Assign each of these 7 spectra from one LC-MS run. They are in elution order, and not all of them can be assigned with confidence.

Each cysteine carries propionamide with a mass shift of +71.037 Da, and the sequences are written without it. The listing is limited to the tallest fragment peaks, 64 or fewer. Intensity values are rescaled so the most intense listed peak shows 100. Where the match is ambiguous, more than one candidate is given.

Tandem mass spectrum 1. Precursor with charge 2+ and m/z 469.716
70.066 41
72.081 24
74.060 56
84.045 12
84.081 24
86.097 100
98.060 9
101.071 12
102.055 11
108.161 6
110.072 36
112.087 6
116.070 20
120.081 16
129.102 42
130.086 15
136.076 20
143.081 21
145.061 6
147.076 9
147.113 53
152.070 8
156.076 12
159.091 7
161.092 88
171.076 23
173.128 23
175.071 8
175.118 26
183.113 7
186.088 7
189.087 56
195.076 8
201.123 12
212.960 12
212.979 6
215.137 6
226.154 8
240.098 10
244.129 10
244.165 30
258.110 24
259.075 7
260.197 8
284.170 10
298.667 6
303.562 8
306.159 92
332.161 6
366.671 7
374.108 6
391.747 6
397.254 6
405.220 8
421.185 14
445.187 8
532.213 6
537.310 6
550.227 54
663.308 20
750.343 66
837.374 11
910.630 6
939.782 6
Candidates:
#1 TSSLEDMR [almost certain, 99%]
Chemical formula: C36H63N11O16S | Share of listed intensity explained: 57% | Bond coverage: 7 of 7
Fragment assignments: 86.10 imm. L/I, 306.16 y2, 161.09 a2, 750.34 y6, 74.06 a1, 189.09 b2, 550.23 y4, 175.12 y1, 258.11 b3-H2O, 171.08 b2-H2O, 173.13 internal SL-CO, 663.31 y5, 421.19 y3, 84.05 imm. E-H2O, 201.12 internal SL, 102.06 imm. E, 837.37 y7, 147.08 internal SS-CO, 175.07 internal SS, 366.67 y6-H2O^2+, 183.11 internal SL-H2O, 112.09 imm. R-NH3, 532.21 y4-H2O, 332.16 y5^2+

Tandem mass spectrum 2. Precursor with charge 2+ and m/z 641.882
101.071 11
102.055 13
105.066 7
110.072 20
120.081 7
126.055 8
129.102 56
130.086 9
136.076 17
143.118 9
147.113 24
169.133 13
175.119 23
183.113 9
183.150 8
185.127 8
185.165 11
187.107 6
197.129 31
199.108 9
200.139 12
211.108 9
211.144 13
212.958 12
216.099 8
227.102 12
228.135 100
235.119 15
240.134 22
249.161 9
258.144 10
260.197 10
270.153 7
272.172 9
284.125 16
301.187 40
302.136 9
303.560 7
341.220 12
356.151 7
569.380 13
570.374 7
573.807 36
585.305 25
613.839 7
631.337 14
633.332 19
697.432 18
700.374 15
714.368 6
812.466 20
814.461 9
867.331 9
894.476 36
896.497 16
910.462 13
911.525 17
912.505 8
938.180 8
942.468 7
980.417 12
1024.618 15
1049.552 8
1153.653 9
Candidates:
#1 KELVDQPLALR at M+1 [highly likely, 90%]
Chemical formula: C57H100N16O17 | Share of listed intensity explained: 17% | Bond coverage: 7 of 10
Fragment assignments: 175.12 y1, 240.13 b2-H2O, 812.47 y7, 697.43 y6, 911.53 y8, 1024.62 y9, 102.06 imm. E, 569.38 y5, 101.07 imm. Q, 258.14 b2, 1153.65 y10

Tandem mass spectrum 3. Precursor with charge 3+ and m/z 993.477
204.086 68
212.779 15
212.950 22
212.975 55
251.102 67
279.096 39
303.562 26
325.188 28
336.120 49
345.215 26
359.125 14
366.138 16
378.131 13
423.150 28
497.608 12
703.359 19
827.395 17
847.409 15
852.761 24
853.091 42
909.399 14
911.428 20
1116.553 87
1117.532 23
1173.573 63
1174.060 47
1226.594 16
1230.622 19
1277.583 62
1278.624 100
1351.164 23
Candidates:
#1 N[+0.9840]YGSPINPAELVTDTKPTSSSDETQPTK [highly likely, 85%]
Chemical formula: C126H200N32O51 | Share of listed intensity explained: 55% | Bond coverage: 9 of 27
Fragment assignments: 1278.62 y24^2+, 1116.55 y21^2+, 251.10 a2, 1173.57 y22^2+, 1277.58 y12, 336.12 b3, 279.10 b2, 325.19 internal PIN, 423.15 b4, 345.22 y3, 911.43 y17^2+, 703.36 y6

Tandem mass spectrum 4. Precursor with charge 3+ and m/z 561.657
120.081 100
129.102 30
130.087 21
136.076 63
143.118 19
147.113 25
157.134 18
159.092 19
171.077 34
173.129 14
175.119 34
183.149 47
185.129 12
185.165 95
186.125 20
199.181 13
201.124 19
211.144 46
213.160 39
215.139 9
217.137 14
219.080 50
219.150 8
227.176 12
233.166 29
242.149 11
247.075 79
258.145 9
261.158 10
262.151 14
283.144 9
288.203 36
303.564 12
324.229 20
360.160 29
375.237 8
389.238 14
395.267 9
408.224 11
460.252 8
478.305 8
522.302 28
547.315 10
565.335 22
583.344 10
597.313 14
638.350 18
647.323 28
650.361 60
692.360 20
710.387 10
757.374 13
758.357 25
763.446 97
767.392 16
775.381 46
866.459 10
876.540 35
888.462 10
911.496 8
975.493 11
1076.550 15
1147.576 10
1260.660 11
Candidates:
#1 LVPILATSIQEELEK [almost certain, 99%]
Chemical formula: C76H131N17O25 | Share of listed intensity explained: 28% | Bond coverage: 10 of 14
Fragment assignments: 185.17 a2, 775.38 y6, 213.16 b2, 129.10 y1-H2O, 647.32 y5, 147.11 y1, 758.36 y6-NH3, 130.09 y1-NH3, 324.23 internal PIL, 1076.55 y9, 389.24 y3, 757.37 y6-H2O, 1260.66 y11, 975.49 y8, 583.34 internal PILATS, 888.46 y7, 1147.58 y10, 395.27 internal PILA, 258.15 y2-H2O

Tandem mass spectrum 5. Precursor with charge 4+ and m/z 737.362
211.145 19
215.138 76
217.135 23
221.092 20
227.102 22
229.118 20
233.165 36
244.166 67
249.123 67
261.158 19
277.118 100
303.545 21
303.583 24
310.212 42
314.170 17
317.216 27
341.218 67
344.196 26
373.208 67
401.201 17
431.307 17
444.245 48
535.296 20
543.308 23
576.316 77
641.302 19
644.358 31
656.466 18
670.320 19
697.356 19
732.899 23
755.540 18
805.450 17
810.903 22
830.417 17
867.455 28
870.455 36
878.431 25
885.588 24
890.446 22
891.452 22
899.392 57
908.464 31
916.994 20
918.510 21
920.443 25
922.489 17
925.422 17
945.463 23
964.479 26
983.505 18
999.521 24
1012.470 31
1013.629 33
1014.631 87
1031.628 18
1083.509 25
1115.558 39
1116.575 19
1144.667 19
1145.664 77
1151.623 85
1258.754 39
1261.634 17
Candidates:
#1 DGHFALEELAQAGYEVVGLDWTVAPEK at M+2 [more likely than not, 75%]
#2 DGHFALEELAQ[+0.9840]AGYEVVGLDWTVAPEK at M+1 [less likely, 15%]
The extra dalton could be deamidation or an isotope peak.
Fragment assignments for the leading candidate: 373.21 y3, 899.39 b8, 444.25 y4, 1115.56 y10, 644.36 y6, 1012.47 b9, 1083.51 b10, 945.46 y8, 543.31 y5, 670.32 b13^2+, 641.30 b6, 314.17 y6-NH3^2+

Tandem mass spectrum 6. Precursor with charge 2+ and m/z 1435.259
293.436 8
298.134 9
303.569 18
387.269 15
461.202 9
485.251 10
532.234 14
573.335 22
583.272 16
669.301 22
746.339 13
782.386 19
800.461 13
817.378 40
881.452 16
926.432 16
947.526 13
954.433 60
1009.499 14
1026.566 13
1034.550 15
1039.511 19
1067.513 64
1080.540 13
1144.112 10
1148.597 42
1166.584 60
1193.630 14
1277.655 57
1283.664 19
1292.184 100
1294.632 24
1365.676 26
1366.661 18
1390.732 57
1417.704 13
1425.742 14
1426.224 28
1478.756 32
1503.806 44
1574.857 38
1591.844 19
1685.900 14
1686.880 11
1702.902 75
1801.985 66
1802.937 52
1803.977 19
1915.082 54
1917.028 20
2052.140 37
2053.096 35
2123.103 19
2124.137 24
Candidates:
#1 LGDPAEYAHLVQAIIENSFLNGEVIR at M+1 [almost certain, 99%]
Chemical formula: C129H202N34O40 | Share of listed intensity explained: 76% | Bond coverage: 17 of 25
Fragment assignments: 1292.18 y23^2+, 1702.90 y15, 1801.99 y16, 1067.51 b10, 954.43 b9, 1166.58 b11, 1390.73 y12, 1277.66 y11, 1915.08 y17, 1503.81 y13, 1148.60 y10, 817.38 b8, 1574.86 y14, 2052.14 y18, 1478.76 b14, 1426.22 precursor-NH3^2+, 1365.68 b13, 1294.63 b12, 669.30 internal PAEYAH, 573.34 y5, 1591.84 b15, 1283.66 y23-NH3^2+, 926.43 a9, 583.27 b6, 1034.55 y9, 387.27 y3, 1685.90 y15-NH3, 1425.74 precursor-H2O^2+, 800.46 y7, 947.53 y8, 746.34 b7, 1026.57 y18^2+, 485.25 internal YAHL, 461.20 internal PAEY

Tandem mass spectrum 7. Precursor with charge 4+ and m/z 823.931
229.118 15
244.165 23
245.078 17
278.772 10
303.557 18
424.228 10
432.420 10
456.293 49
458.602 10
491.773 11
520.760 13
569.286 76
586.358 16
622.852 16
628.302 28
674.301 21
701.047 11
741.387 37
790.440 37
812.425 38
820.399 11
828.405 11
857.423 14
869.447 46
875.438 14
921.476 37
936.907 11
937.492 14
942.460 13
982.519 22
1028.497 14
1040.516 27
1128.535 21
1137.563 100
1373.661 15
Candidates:
#1 DRQDLIAGIDEFLDEVIVLPPGEWDPAIR at M+1 [highly likely, 90%]
Chemical formula: C149H231N37O47 | Share of listed intensity explained: 59% | Bond coverage: 9 of 28
Fragment assignments: 1137.56 y10, 569.29 y10^2+, 456.29 y4, 869.45 b8, 812.43 b7, 741.39 b6, 628.30 b5, 1040.52 y9, 982.52 b9, 245.08 internal DE, 229.12 internal DL, 1373.66 b12, 520.76 y9^2+, 491.77 b9^2+

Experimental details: The sample derives from Bos taurus. Sample details: strain: German Holstein; material: kidney cortex and medulla; medium: total mixed ration, 15% crude protein. Proteins were digested with trypsin. Acquired on Q Exactive HF.